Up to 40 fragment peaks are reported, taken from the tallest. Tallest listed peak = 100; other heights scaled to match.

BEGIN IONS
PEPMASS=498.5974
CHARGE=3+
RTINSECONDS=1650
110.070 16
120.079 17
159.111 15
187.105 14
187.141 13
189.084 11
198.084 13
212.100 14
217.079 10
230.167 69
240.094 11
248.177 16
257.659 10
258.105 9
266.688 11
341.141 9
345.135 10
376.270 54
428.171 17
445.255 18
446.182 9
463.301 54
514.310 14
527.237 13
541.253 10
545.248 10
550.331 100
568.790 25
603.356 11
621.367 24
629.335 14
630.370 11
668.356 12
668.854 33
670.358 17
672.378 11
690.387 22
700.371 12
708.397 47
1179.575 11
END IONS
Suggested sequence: VSEQTLQSASSK(+229.16)
Conf.: very strong
Could also be: n/a
Modifications: a TMT 6/10/11-plex tag on K12; Theoretical neutral mass: 1492.7936 Da; Error: -15.5 ppm; Bond coverage: 7 of 11; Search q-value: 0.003; From protein: Synaptojanin-1 (Synj1, Q8CHC4); Residues: 504-515; Taxon: Mus musculus; Precursor neutral mass: 1492.770 Da
Peaks accounted for: {"159.111": "a(2)", "187.105": "b(2)", "189.084": "SE-CO internal", "217.079": "SE internal", "230.167": "tag ion", "240.094": "EQ-H2O internal", "258.105": "EQ internal", "345.135": "SEQ internal", "376.270": "y(1)", "446.182": "SEQT internal", "463.301": "y(2)", "527.237": "b(5)-H2O", "545.248": "b(5)", "550.331": "y(3)", "603.356": "y(4)-H2O", "621.367": "y(4)", "690.387": "y(5)-H2O", "708.397": "y(5)"}

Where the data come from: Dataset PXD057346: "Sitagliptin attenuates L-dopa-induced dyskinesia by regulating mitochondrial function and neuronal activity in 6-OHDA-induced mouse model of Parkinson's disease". Species sampled: Mus musculus. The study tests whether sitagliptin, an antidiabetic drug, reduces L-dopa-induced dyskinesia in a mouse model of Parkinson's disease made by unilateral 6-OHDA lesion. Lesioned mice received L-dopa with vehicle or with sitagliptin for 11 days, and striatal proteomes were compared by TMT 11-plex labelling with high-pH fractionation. Experimental condition: run type: fraction series; material: striatum; mixed conditions: vehicle + L-dopa and sitagliptin + L-dopa; fraction: fraction 01. Enzymatic digestion was performed using trypsin. Acquired on Orbitrap Exploris 240 with HCD.